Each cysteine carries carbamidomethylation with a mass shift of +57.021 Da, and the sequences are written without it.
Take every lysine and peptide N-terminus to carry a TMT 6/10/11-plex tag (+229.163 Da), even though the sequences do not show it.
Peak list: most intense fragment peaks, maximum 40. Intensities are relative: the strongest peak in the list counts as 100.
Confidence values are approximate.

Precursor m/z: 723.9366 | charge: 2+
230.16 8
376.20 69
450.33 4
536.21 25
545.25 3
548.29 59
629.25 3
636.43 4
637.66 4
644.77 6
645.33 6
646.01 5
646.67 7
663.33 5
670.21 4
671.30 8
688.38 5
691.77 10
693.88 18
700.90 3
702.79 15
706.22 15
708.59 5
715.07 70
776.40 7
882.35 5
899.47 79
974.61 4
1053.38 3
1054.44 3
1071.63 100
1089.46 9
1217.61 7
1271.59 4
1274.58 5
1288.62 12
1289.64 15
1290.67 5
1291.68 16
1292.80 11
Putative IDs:
1. SVVRLDGDK [99%]
Chemical formula: C57[13C]8H113N15[15N]2O19
Calculated monoisotopic mass: 1445.8608 Da
Precursor mass error: -1.5 ppm
Share of listed intensity explained: 68%
Bond coverage: 4 of 8
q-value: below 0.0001
Organism: Mus musculus
Order not shown by the fragments: S1-R4, G7-D8
Fragment assignments: 376.20 (y1), 548.29 (y3), 663.33 (y4), 776.40 (y5), 671.30 (b4), 899.47 (b6), 450.33 (b6²⁺), 1071.63 (b8), 536.21 (b8²⁺), 645.33 (y4-H2O), 882.35 (b6-NH3), 715.07 (p-H2O²⁺)

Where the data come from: The sample was prepared from Mus musculus. The sample: strain: C57BL/6J background; material: hippocampus; time: postnatal day 20; extract: total proteome (phospho-enrichment flow-through), high-pH reversed-phase fraction; tmt mix: 5 control and 5 Ndr1/2 double knockout hippocampi; fraction: high-pH fraction 4. Protein cleavage by trypsin. Fragmentation: CID; instrument: Orbitrap Eclipse. Fragment tolerance: 0.5 m/z.